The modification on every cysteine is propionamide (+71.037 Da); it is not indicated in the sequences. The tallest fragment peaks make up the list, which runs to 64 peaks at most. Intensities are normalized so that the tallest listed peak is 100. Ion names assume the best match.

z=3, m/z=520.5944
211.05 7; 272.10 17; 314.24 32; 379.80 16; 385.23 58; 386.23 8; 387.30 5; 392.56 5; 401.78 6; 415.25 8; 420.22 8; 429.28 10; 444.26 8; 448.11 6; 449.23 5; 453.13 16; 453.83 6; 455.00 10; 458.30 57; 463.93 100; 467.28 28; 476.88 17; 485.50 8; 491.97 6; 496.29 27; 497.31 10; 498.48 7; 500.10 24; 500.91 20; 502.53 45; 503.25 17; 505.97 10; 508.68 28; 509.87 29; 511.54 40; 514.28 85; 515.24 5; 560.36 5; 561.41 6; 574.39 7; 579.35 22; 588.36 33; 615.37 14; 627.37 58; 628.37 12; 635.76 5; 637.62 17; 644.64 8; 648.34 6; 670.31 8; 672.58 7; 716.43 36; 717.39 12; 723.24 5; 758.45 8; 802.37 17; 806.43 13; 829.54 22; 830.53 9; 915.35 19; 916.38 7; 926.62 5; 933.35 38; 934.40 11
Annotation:
211.05 → b2-H2O
272.10 → y2
314.24 → y5^2
379.80 → y6^2
385.23 → y3
386.23 → y3 M+1
401.78 → b7^2
467.28 → b8^2
496.29 → y4-H2O
497.31 → y4-H2O M+1
514.28 → y4
515.24 → y4 M+1
579.35 → b10-H2O^2
588.36 → b10^2
627.37 → y5
628.37 → y5 M+1
635.76 → b11-H2O^2
758.45 → y6
802.37 → b7
915.35 → b8-H2O
933.35 → b8
934.40 → b8 M+1
Top hit: IDHMFGTMIEIPR
How sure: very strong
PTMs: none; Monoisotopic mass: 1558.7636 Da; Explained intensity: 43%; Bonds covered: 5 of 12; Residues the ladder does not order: I1-T7, P12-R13

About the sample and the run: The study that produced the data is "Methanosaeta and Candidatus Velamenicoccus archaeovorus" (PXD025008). The sample: run type: fraction series; organism: Methanosaeta and Candidatus Velamenicoccus archaeovorus (enrichment culture); material: cells; medium: methanogenic medium with limonene as carbon source; extract: 10 000 S pellet (10kS cells); fraction: gel slice 02. The digesting enzyme was trypsin. Peptides were fragmented with CID and the spectra were recorded on LTQ Orbitrap Velos. Expect fragment mass errors of up to 0.5 m/z.